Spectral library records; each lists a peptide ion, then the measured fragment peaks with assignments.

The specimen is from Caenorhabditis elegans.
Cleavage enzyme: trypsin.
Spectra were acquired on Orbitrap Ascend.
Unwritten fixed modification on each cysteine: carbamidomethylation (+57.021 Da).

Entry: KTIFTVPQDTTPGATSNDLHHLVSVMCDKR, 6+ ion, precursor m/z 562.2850
120.081 8 imm F
129.102 7
143.480 14
155.081 8 int. PG
175.119 9 y1
226.118 26 int. PQ
300.119 8
303.214 29 y2
341.146 16 int. PQD
424.182 8
442.193 12 int. PQDT
478.734 9
478.986 8
490.301 8 b4
497.745 7 y8(2+)
499.262 8
507.219 8
524.251 9
525.229 23
530.511 15
530.759 17
533.257 20
535.012 73
535.264 80
535.513 75
536.658 11
536.858 11
537.057 11
538.272 8
539.274 8
543.241 30 int. PQDTT
573.338 44 b5-H2O
575.284 8 y14(3+)
578.274 14 y4
591.350 58 b5
604.295 27 y15(3+)
622.813 8 y10(2+)
637.976 36 y16(3+)
656.322 8
661.656 13 y17(3+)
662.425 10 a6
666.069 11
666.320 13
666.568 27
670.571 59
670.821 100
672.408 29 b6-H2O
680.662 16 y18(3+)
680.997 30 y18(3+) 13C
690.418 80 b6
691.344 11 y11(2+)
697.316 11
707.007 10
707.344 17
709.307 13 y5
713.013 62 y19(3+)
747.887 8 y12(2+)
862.421 13 y14(2+)
895.412 18 y7
905.936 11 y15(2+)
906.439 15 y15(2+) 13C
956.460 14 y16(2+)
994.480 12 y8
1020.488 8 y18(2+)
Assignment confidence: very high

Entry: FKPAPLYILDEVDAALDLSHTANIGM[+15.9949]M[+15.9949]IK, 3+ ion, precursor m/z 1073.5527
119.321 13
119.358 14
119.395 8
120.568 12
129.102 81 y1-H2O
141.102 9
169.097 13
183.149 12
211.144 14
231.149 8
276.171 42 b2
325.187 28
374.207 17 int. PLY
379.233 9 int. PAPL
427.233 13 b4-NH3
444.260 11 b4
487.291 10 int. PLYI
542.297 15 int. PAPLY
547.291 7 y5-CH4SO
574.285 7 y10(2+)
611.289 11 y5
655.381 13 int. PAPLYI
671.325 8
768.467 7
769.396 16
838.414 8 y7
845.455 8 y8-CH4SO
909.450 10 y8
925.805 16
926.137 40
946.505 8 y9-CH4SO
960.503 8
981.833 39 y27(3+)
1010.503 10 y9
1052.222 22 precursor-CH4SO(3+)
1056.530 13
1067.885 11 precursor-NH3(3+)
1088.513 10 y20(2+)
1105.069 11 b20(2+)
1113.061 8 y21-CH4SO(2+)
1121.595 11
1145.064 20 y21(2+)
1147.562 9 y10
1153.594 75
1170.100 10
1189.111 11
1201.608 14 y22(2+)
1226.636 7
1232.627 7
1234.594 11 y11
1251.135 9 y23-CH4SO(2+)
1283.142 22 y23(2+)
1347.685 10 y12
1356.202 13 y25-CH4SO(2+)
1388.204 29 y25(2+)
1399.696 7
1440.250 16 y27-CH4SO(2+)
1440.752 33 y27-CH4SO(2+) 13C
1462.703 7 y13
1463.716 8 y27-NH3(2+)
1464.246 8
1464.729 8
1472.250 49 y27(2+)
1472.750 100 y27(2+) 13C
Assignment confidence: very high

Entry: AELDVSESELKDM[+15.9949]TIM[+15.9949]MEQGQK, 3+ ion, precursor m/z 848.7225
129.102 20 y1-H2O
143.481 9
155.081 14
173.092 73 a2
175.119 14
187.108 7 int. VS
201.087 74 b2
201.123 8 int. LD-CO
216.098 13
223.156 12
229.118 12 int. LD
251.150 11
314.170 16 b3
332.193 11 y3
415.183 8
429.198 34 b4
460.251 10 y4
500.271 16 a5
528.269 20 b5
531.288 24
589.295 12 y5
720.334 18 y6
736.332 13 y12(2+)
736.844 7
761.375 8
772.394 10
777.856 12
792.879 9 y13(2+)
795.862 15
803.370 16 y7-CH4SO
825.403 7
843.442 12
857.898 7
867.368 35 y7
868.912 13 y15-CH4SO(2+)
900.911 30 y15(2+)
933.430 10 y16-CH4SO(2+)
945.448 8
965.434 20 y16(2+)
976.948 31 y17-CH4SO(2+)
980.449 11 y8
987.560 9
999.941 9 y17-H2O(2+)
1000.448 14 y17-H2O(2+) 13C
1008.948 100 y17(2+)
1026.483 12 y18-CH4SO(2+)
1049.481 7 y18-H2O(2+)
1058.051 30
1058.488 19 y18(2+)
1058.985 27 y18(2+) 13C
1059.473 24
1063.479 7 y9-H2O
1081.496 9 y9
1083.996 16 y19-CH4SO(2+)
1108.591 26
1109.079 34
1115.998 47 y19(2+)
1140.534 10 y20-CH4SO(2+)
1164.534 11 y10-CH4SO
1172.535 25 y20(2+)
1173.041 43 y20(2+) 13C
1279.558 14 y11-CH4SO
1343.569 10 y11
1446.723 18
Assignment confidence: high
Other candidates: AELDVSESELKDM[+15.9949]TIMM[+15.9949]EQGQK, very low